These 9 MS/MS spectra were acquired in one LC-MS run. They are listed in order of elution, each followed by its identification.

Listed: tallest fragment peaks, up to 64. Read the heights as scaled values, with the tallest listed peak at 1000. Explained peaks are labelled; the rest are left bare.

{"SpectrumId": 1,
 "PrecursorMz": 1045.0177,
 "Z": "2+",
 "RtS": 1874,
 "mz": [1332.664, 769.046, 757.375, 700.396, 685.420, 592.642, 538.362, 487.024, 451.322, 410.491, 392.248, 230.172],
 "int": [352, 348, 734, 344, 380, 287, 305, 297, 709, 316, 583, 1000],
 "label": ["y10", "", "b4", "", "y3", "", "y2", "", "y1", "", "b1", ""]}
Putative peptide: (+304.21)-SYSDGSEASSEFSK(+304.21)
Certainty: high
Close rivals: -
Precursor error: +3.1 ppm; Explained intensity: 54%; Measured neutral mass: 2088.021 Da

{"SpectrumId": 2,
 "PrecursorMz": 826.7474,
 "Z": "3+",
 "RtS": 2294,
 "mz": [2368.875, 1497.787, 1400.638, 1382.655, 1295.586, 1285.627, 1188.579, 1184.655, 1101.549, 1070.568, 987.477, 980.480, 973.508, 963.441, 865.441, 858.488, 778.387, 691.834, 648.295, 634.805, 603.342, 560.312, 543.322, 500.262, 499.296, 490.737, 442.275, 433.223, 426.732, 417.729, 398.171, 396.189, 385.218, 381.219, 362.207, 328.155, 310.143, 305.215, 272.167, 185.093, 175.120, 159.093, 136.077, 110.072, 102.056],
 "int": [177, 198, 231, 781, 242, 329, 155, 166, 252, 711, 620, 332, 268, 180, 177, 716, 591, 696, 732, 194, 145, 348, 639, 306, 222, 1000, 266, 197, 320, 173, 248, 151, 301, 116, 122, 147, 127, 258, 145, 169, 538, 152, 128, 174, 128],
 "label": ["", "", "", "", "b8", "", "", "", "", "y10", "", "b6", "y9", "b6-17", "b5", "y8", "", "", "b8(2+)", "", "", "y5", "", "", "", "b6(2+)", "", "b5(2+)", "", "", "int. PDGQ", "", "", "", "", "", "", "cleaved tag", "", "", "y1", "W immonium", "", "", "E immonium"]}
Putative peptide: (+304.21)-RDSSDDWEIPDGQITVGQR
Certainty: high
Close rivals: -
Precursor error: +3.9 ppm; Explained intensity: 44%; Measured neutral mass: 2477.220 Da

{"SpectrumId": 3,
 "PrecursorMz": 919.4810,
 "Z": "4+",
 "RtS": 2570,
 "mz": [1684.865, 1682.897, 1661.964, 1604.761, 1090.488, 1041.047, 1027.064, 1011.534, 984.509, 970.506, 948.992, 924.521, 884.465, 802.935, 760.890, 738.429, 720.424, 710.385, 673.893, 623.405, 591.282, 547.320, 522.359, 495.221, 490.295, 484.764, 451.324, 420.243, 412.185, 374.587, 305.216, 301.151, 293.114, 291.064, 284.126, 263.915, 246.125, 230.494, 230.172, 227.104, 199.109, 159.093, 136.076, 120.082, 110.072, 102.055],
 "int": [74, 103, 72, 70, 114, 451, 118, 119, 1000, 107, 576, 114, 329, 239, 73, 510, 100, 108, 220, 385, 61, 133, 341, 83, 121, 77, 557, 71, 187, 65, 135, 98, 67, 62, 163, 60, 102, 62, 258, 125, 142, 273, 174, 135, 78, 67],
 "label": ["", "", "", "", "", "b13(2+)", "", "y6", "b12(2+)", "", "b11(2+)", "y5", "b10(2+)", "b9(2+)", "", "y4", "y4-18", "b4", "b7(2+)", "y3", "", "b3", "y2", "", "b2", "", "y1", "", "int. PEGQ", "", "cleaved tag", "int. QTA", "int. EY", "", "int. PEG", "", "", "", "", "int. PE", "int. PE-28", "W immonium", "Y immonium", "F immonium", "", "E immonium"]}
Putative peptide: (+304.21)-GQGYGFK(+304.21)EEYEALPEGQTASWDTAK(+304.21)
Certainty: very high
Close rivals: -
Precursor error: +6.2 ppm; Explained intensity: 80%; Measured neutral mass: 3673.895 Da

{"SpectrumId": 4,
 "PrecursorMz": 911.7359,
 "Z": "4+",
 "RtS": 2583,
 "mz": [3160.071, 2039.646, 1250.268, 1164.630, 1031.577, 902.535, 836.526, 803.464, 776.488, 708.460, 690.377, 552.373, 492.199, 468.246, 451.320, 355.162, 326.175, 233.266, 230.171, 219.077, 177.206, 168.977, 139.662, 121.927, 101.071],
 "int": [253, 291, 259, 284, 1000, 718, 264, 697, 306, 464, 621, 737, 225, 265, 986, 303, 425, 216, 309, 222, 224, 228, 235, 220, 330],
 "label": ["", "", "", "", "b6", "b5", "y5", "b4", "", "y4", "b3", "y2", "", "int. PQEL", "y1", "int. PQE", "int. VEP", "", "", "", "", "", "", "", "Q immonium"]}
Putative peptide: (+304.21)-QQELVEPAQSPQELPVEIC(+57.02)PSGSQGVTK(+304.21)
Certainty: high
Close rivals: -
Precursor error: +2.3 ppm; Explained intensity: 68%; Measured neutral mass: 3642.914 Da

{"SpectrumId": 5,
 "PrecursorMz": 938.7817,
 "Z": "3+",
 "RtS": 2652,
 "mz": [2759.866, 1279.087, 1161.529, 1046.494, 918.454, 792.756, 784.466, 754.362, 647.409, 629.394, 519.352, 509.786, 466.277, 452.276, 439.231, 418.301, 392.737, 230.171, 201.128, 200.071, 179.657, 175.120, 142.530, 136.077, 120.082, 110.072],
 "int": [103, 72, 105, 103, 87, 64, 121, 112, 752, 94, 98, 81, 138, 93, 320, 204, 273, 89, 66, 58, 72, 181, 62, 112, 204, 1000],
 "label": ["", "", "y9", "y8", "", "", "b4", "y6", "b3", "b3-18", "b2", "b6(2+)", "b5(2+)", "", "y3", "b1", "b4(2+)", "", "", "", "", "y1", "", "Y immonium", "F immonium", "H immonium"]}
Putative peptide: (+304.21)-ITQHFSTEEFEDEYVTDYTR
Certainty: very high
Close rivals: -
Precursor error: +8.5 ppm; Explained intensity: 84%; Measured neutral mass: 2813.323 Da

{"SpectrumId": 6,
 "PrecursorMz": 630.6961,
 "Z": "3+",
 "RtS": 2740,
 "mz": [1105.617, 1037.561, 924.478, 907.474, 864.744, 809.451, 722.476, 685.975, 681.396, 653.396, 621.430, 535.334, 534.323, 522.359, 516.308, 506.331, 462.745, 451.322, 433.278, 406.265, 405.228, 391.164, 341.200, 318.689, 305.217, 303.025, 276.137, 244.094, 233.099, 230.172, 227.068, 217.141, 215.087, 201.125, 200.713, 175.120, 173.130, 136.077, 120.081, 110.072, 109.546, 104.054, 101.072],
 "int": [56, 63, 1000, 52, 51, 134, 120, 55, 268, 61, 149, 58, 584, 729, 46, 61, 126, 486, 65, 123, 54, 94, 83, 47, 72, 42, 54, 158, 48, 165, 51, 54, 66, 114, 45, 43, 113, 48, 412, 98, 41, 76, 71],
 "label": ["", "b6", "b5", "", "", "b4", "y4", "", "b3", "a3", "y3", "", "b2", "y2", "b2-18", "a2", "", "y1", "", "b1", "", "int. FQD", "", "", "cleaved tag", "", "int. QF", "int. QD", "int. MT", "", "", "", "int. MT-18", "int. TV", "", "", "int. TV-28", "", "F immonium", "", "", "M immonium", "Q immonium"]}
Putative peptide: (+304.21)-TQFQDIMTVAK(+304.21)
Certainty: very high
Close rivals: -
Precursor error: +4.6 ppm; Explained intensity: 81%; Measured neutral mass: 1889.066 Da

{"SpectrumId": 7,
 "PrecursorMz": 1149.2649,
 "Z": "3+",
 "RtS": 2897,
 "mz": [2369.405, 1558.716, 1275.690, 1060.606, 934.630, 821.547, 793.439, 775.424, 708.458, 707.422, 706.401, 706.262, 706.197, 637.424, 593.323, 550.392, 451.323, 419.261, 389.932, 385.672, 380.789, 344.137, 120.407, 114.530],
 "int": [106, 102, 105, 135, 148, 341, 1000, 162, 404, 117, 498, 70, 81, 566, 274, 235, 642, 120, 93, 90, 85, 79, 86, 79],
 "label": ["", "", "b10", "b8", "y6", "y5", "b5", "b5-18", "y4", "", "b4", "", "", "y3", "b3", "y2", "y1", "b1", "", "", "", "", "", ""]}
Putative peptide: (+304.21)-NSSLSPGLNTSNGDGSETETTSAILASVK(+304.21)
Certainty: high
Close rivals: -
Precursor error: +0.3 ppm; Explained intensity: 82%; Measured neutral mass: 3444.773 Da

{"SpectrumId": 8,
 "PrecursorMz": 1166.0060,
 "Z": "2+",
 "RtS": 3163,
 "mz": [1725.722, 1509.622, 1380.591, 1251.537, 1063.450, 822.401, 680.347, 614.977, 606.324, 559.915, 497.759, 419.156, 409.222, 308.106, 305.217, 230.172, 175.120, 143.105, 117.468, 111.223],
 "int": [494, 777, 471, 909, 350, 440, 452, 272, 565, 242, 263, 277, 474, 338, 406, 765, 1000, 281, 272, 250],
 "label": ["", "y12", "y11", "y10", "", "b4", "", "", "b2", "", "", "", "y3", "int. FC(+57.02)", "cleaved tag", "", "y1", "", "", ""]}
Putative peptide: (+304.21)-WDTDEEGMAFC(+57.02)FEYAR
Certainty: high
Close rivals: -
Precursor error: +1.3 ppm; Explained intensity: 58%; Measured neutral mass: 2329.997 Da

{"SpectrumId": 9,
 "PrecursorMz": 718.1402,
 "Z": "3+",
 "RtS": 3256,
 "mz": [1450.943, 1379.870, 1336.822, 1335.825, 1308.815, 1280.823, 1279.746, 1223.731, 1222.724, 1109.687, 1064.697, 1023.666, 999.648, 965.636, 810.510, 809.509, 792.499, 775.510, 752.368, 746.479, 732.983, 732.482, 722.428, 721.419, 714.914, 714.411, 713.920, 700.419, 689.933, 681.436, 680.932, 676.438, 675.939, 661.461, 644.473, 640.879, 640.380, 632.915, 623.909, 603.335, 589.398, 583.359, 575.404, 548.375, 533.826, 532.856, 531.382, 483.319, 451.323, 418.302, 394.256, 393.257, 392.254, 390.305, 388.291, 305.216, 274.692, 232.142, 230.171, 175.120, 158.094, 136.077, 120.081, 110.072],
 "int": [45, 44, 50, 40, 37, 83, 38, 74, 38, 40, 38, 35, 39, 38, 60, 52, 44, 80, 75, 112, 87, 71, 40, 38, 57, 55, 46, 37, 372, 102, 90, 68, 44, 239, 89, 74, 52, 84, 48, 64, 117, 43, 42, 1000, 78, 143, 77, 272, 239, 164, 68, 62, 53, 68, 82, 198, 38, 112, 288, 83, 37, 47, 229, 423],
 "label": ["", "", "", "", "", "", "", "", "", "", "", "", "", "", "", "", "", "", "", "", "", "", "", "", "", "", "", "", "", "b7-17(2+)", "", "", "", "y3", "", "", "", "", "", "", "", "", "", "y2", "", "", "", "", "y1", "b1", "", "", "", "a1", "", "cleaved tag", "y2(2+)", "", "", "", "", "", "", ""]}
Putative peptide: (+304.21)-INIVK(+304.21)MAILPK(+304.21)
Certainty: high
Close rivals: -
Precursor error: -0.5 ppm; Explained intensity: 30%; Measured neutral mass: 2151.399 Da

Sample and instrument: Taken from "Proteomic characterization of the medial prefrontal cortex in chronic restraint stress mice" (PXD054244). In terms of species, the sample is from Mus musculus. Sample conditions: material: medial prefrontal cortex. Proteolysis: trypsin. Analysis was carried out on Orbitrap Fusion Lumos.